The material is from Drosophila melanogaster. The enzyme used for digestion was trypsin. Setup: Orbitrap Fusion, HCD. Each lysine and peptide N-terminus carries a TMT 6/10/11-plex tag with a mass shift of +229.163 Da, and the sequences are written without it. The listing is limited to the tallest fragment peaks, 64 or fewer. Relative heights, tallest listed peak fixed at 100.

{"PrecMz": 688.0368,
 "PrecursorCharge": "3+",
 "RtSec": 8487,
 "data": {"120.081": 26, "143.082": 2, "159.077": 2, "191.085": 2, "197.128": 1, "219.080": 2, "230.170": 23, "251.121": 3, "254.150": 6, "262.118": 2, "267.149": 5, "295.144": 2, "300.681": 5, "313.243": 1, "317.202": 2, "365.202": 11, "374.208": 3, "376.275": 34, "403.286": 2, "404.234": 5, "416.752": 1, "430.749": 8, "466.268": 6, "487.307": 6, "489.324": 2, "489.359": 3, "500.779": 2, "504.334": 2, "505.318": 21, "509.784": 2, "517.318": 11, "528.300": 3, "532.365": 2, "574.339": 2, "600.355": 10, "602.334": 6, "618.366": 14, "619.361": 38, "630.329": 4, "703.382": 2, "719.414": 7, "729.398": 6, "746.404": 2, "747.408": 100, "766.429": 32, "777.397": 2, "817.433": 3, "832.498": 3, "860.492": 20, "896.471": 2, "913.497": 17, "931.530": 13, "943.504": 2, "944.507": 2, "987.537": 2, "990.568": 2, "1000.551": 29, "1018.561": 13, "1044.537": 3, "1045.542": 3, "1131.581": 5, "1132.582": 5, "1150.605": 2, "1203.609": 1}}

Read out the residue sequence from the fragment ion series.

The neutral mass of the precursor (m/z 688.0368, 3+) is 2061.089 Da.

The y-ion series, read from the C-terminus, with a start of 19.018 (water plus a proton):
y1 376.275: +357.257 = K(+229.16)
y2 505.318: +129.043 = E
y3 619.361: +114.043 = N
y4 766.429: +147.068 = F
y5 913.497: +147.068 = F
y6 1044.537: +131.040 = M
Gap from the last y ion to MH+: 1017.56 = a gap, left open

Starting from a proton (1.007), the b series reads from the N-terminus:
b1 317.202: +316.195 = S with the terminal +229.16
b2 404.234: +87.032 = S
b3 517.318: +113.084 = L/I
b4 618.366: +101.048 = T
b5 747.408: +129.042 = E
b6 860.492: +113.084 = L/I
b7 931.530: +71.038 = A
b8 1018.561: +87.031 = S

Calculated mass 2061.086 Da; matched peptide SSLTEIASMFFNEK. The steps do not tell L from I, so the letters chosen there are not shown by the ladders.

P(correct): 0.99
Assigned peaks: y1 = 376.275, y2 = 505.318, y3 = 619.361, y4 = 766.429, y5 = 913.497, y6 = 1044.537, b1 = 317.202, b2 = 404.234, b3 = 517.318, b4 = 618.366, b5 = 747.408, b6 = 860.492, b7 = 931.530, b8 = 1018.561, y2-H2O = 487.307, y3-NH3 = 602.334, y5-NH3 = 896.471, b4-H2O = 600.355, b5-H2O = 729.398, b8-H2O = 1000.551, a3 = 489.324, a5 = 719.414, a6 = 832.498, a8 = 990.568, int. AS = 159.077, int. SM-CO = 191.085, int. SM = 219.080, int. FN = 262.118, int. FF-CO = 267.149, int. FF = 295.144, imm(F) = 120.081, intact tag = 230.170, y6 isotope = 1045.542